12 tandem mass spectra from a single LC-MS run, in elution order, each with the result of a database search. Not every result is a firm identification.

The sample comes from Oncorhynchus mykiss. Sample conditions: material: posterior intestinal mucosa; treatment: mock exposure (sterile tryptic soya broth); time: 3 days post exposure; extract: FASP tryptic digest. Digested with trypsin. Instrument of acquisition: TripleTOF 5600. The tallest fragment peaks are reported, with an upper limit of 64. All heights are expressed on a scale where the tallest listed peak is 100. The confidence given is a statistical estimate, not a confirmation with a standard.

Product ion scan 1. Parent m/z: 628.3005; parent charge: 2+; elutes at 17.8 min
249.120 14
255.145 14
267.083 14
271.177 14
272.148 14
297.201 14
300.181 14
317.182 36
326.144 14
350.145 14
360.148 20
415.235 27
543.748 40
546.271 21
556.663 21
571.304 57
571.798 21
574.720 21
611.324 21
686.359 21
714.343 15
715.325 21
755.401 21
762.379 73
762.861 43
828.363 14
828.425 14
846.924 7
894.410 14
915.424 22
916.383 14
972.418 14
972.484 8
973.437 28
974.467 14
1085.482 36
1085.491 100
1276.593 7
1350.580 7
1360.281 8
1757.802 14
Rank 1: none found

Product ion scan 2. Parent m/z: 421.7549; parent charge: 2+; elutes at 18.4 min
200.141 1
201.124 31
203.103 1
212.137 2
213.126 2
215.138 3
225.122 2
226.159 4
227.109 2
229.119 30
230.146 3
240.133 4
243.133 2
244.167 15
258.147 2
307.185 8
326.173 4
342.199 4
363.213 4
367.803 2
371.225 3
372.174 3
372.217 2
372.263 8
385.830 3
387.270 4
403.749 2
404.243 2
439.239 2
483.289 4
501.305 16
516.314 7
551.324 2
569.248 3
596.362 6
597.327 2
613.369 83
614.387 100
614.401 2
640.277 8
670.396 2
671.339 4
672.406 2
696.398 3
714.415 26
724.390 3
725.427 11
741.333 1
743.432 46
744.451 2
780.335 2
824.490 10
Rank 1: VELEKPK (prob. 0.95)
Precursor error: +5.1 ppm
Cleavages seen: 6 of 6
Fragment matches:
200.141 1 unassigned
201.124 31 a2
203.103 1 unassigned
212.137 2 unassigned
213.126 2 unassigned
215.138 3 int. EL-CO
225.122 2 int. EL-H2O
226.159 4 unassigned
227.109 2 unassigned
229.119 30 b2
230.146 3 unassigned
240.133 4 int. EK-H2O
243.133 2 int. EL
244.167 15 y2
258.147 2 int. EK
307.185 8 unassigned
326.173 4 unassigned
342.199 4 b3
363.213 4 y6-H2O++
367.803 2 unassigned
371.225 3 unassigned
372.174 3 unassigned
372.217 2 y6++
372.263 8 y3
385.830 3 unassigned
387.270 4 unassigned
403.749 2 unassigned
404.243 2 unassigned
439.239 2 unassigned
483.289 4 y4-H2O
501.305 16 y4
516.314 7 unassigned
551.324 2 unassigned
569.248 3 unassigned
596.362 6 unassigned
597.327 2 unassigned
613.369 83 unassigned
614.387 100 y5
614.401 2 unassigned
640.277 8 unassigned
670.396 2 unassigned
671.339 4 unassigned
672.406 2 unassigned
696.398 3 b6
714.415 26 unassigned
724.390 3 unassigned
725.427 11 y6-H2O
741.333 1 unassigned
743.432 46 y6
744.451 2 unassigned
780.335 2 unassigned
824.490 10 unassigned

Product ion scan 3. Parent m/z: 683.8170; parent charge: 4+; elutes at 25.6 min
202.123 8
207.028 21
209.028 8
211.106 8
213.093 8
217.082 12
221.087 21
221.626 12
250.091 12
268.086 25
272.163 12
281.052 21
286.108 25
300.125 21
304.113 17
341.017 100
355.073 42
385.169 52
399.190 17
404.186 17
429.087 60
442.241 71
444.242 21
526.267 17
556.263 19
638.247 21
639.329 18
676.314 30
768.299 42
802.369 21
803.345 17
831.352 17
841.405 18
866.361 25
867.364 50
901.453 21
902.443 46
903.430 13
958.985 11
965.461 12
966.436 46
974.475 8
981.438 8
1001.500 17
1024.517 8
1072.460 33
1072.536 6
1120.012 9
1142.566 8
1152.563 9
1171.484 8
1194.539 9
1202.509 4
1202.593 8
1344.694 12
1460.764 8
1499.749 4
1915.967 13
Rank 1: unknown

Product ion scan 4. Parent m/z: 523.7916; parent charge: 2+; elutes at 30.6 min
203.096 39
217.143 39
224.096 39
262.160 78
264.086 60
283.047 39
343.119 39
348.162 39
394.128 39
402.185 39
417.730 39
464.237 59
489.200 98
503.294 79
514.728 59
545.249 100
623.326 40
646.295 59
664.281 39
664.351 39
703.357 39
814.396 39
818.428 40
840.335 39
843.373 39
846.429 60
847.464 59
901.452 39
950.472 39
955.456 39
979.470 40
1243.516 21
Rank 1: unassigned

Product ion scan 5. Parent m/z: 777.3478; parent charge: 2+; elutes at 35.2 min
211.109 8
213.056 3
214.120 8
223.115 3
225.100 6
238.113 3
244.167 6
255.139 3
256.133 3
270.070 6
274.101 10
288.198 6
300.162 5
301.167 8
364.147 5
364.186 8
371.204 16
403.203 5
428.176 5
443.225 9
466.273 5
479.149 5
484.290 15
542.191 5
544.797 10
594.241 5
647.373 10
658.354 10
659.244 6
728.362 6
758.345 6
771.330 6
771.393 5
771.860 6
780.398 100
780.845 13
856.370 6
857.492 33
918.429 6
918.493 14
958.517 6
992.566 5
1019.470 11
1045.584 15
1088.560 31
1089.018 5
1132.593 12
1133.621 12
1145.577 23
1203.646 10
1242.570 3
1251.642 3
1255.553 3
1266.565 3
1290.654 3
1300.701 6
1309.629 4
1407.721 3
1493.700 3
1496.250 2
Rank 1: unknown

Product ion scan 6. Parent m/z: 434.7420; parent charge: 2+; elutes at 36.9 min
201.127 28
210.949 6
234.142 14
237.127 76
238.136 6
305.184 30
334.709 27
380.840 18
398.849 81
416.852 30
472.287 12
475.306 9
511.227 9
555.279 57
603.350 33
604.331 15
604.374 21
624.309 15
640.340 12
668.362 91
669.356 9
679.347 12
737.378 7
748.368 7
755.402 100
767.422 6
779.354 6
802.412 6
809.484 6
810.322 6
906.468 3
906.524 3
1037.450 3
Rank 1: LSLSYASK (prob. 0.90)
Precursor error: -0.8 ppm
Cleavages seen: 5 of 7
Fragment matches:
201.127 28 b2
210.949 6 unassigned
234.142 14 y2
237.127 76 unassigned
238.136 6 unassigned
305.184 30 y3
334.709 27 unassigned
380.840 18 unassigned
398.849 81 unassigned
416.852 30 unassigned
472.287 12 unassigned
475.306 9 unassigned
511.227 9 unassigned
555.279 57 y5
603.350 33 unassigned
604.331 15 unassigned
604.374 21 unassigned
624.309 15 unassigned
640.340 12 unassigned
668.362 91 y6
669.356 9 unassigned
679.347 12 unassigned
737.378 7 y7-H2O
748.368 7 unassigned
755.402 100 y7
767.422 6 unassigned
779.354 6 unassigned
802.412 6 unassigned
809.484 6 unassigned
810.322 6 unassigned
906.468 3 unassigned
906.524 3 unassigned
1037.450 3 unassigned

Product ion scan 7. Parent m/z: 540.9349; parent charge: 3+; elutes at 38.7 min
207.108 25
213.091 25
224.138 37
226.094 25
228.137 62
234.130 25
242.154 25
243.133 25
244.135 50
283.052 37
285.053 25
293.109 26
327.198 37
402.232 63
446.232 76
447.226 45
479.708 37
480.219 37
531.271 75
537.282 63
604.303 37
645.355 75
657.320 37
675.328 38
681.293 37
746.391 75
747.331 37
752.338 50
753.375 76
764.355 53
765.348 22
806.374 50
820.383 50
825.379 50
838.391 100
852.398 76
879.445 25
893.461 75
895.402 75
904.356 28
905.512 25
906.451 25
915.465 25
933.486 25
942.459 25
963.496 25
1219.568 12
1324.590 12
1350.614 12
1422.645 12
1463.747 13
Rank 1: no reliable match

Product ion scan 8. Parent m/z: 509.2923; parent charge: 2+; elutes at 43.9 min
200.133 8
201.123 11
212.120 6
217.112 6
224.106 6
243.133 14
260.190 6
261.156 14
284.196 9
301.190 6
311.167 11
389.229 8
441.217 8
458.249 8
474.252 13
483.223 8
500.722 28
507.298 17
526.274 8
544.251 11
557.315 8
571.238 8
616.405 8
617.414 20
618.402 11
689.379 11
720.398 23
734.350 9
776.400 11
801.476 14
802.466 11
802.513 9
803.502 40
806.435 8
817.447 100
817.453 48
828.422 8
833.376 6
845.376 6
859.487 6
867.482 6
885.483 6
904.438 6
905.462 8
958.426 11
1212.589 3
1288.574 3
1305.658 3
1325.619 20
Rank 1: TVPNVFVNK (prob. 0.65)
Fragment matches:
200.133 8 unassigned
201.123 11 b2
212.120 6 unassigned
217.112 6 unassigned
224.106 6 unassigned
243.133 14 unassigned
260.190 6 unassigned
261.156 14 y2
284.196 9 unassigned
301.190 6 unassigned
311.167 11 unassigned
389.229 8 unassigned
441.217 8 unassigned
458.249 8 unassigned
474.252 13 unassigned
483.223 8 unassigned
500.722 28 unassigned
507.298 17 y4
526.274 8 unassigned
544.251 11 unassigned
557.315 8 unassigned
571.238 8 unassigned
616.405 8 unassigned
617.414 20 unassigned
618.402 11 unassigned
689.379 11 unassigned
720.398 23 y6
734.350 9 unassigned
776.400 11 unassigned
801.476 14 unassigned
802.466 11 unassigned
802.513 9 unassigned
803.502 40 unassigned
806.435 8 unassigned
817.447 100 unassigned
817.453 48 y7
828.422 8 unassigned
833.376 6 unassigned
845.376 6 unassigned
859.487 6 unassigned
867.482 6 unassigned
885.483 6 unassigned
904.438 6 unassigned
905.462 8 unassigned
958.426 11 unassigned
1212.589 3 unassigned
1288.574 3 unassigned
1305.658 3 unassigned
1325.619 20 unassigned

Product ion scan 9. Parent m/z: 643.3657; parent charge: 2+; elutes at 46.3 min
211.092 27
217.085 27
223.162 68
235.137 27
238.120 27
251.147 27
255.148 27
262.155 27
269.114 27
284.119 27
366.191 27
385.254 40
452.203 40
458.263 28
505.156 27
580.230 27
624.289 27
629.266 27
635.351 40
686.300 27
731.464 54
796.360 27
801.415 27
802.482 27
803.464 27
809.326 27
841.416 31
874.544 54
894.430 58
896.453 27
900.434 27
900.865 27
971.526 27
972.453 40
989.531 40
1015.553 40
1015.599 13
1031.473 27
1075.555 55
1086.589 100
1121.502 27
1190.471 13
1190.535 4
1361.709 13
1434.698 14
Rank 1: no confident match

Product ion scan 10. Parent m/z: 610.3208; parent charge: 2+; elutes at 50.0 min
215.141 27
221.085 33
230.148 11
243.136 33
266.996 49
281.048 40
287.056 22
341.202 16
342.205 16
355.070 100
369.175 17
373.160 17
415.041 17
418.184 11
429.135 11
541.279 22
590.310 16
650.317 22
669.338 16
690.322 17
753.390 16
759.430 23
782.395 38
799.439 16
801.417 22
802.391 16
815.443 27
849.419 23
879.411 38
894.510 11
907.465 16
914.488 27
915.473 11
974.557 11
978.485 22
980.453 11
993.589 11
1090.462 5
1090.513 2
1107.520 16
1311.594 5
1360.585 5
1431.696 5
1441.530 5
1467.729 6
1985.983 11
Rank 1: no reliable match

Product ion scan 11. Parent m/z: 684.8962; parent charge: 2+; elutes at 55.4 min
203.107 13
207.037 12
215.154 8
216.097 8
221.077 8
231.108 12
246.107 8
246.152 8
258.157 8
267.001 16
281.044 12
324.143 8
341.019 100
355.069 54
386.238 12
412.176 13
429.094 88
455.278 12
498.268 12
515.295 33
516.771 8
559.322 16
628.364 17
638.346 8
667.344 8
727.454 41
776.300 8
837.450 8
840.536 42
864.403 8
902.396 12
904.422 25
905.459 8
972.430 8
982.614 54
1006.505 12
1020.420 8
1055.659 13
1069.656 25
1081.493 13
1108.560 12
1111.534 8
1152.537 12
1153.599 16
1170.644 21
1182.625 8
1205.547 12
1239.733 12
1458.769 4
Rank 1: VVDNTLVLPSVGR (prob. 0.75)
Fragment matches:
203.107 13 unassigned
207.037 12 unassigned
215.154 8 unassigned
216.097 8 unassigned
221.077 8 unassigned
231.108 12 unassigned
246.107 8 unassigned
246.152 8 unassigned
258.157 8 unassigned
267.001 16 unassigned
281.044 12 unassigned
324.143 8 unassigned
341.019 100 unassigned
355.069 54 unassigned
386.238 12 unassigned
412.176 13 unassigned
429.094 88 unassigned
455.278 12 unassigned
498.268 12 y5-NH3
515.295 33 y5
516.771 8 unassigned
559.322 16 unassigned
628.364 17 unassigned
638.346 8 unassigned
667.344 8 unassigned
727.454 41 y7
776.300 8 unassigned
837.450 8 unassigned
840.536 42 y8
864.403 8 unassigned
902.396 12 unassigned
904.422 25 unassigned
905.459 8 unassigned
972.430 8 unassigned
982.614 54 unassigned
1006.505 12 unassigned
1020.420 8 unassigned
1055.659 13 unassigned
1069.656 25 unassigned
1081.493 13 unassigned
1108.560 12 unassigned
1111.534 8 unassigned
1152.537 12 unassigned
1153.599 16 y11-NH3
1170.644 21 y11
1182.625 8 unassigned
1205.547 12 unassigned
1239.733 12 unassigned
1458.769 4 unassigned

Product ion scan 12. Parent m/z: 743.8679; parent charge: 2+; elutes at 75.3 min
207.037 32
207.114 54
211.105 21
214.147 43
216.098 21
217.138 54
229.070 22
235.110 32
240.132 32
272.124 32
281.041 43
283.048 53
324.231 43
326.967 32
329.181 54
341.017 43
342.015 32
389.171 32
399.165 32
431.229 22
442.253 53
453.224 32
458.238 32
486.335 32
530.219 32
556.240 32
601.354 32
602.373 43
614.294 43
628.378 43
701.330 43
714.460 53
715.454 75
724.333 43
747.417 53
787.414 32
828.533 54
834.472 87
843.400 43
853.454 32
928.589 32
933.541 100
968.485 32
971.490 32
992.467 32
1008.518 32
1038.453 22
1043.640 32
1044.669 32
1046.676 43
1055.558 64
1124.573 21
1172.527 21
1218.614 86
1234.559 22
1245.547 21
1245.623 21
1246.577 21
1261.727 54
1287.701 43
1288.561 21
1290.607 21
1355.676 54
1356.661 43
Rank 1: no reliable match